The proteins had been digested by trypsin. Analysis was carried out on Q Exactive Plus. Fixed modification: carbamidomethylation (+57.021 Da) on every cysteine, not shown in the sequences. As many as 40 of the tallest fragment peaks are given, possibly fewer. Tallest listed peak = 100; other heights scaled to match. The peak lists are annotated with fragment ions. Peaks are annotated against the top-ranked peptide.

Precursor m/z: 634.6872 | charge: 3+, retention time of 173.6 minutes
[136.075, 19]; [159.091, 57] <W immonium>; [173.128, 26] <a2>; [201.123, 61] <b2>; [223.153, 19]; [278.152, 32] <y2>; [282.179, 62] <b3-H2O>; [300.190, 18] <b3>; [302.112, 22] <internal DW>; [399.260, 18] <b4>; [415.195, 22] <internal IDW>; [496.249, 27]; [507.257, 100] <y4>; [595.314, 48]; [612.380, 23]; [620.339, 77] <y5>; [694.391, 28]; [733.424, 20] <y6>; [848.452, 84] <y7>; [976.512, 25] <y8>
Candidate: VTVVIDWLQDILTQMK
Estimated confidence: 99%
Close rivals: n/a
Modified residues: none | Calculated monoisotopic mass: 1901.0332 Da | Share of listed intensity explained: 79% | Bond coverage: 9 of 15 | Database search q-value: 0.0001 | Measured neutral mass: 1901.040 Da